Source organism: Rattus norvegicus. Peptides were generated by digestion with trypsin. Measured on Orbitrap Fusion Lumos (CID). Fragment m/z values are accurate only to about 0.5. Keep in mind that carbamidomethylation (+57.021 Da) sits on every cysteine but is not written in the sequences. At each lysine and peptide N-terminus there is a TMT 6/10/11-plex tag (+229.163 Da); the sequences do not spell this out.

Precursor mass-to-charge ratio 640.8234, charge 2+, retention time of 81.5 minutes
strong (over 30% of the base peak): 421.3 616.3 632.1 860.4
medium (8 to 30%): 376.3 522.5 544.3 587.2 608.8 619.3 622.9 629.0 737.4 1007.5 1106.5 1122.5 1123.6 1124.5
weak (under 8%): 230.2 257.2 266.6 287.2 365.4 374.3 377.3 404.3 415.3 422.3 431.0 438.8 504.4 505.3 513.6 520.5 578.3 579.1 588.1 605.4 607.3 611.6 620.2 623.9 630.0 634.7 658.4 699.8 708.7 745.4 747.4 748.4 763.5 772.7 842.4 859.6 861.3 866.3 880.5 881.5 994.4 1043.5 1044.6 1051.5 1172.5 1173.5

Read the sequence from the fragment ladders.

The neutral mass is 1279.632 Da for the 2+ precursor at m/z 640.8234.

From a start of water plus a proton (19.018), the y ions read from the C-terminal end:
y ion 421.3: +402.3 = an unassigned stretch
y ion 737.4: +316.1 = a gap consistent with C(+57.02) + R
y ion 866.3: +128.9 = E
y ion 994.4: +128.1 = Q
Step from the last y ion to MH+: 286.2 = G with the terminal +229.16

Starting from a proton (1.007), the b series reads from the N-terminus:
b1 287.2: +286.2 = G with the terminal +229.16
b2 415.3: +128.1 = Q
b3 544.3: +129.0 = E
b4 658.4: +114.1 = N
b5 745.4: +87.0 = S
b6 860.4: +115.0 = D
b7 1007.5: +147.1 = F
b8 1106.5: +99.0 = V
(MH+ - H2O) less the final b ion: 156.1 = R

The matched sequence, GQENSDFVR, has a theoretical mass of 1279.636 Da.

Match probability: 0.99
Fragment matches: y3 421.3, y6 737.4, y7 866.3, y8 994.4, b1 287.2, b2 415.3, b3 544.3, b4 658.4, b5 745.4, b6 860.4, b7 1007.5, b8 1106.5, y2-NH3 257.2, y3-NH3 404.3, y5-H2O 605.4, b6-H2O 842.4, prec-H2O++ 632.1, y3 M+1 422.3, b6 M+1 861.3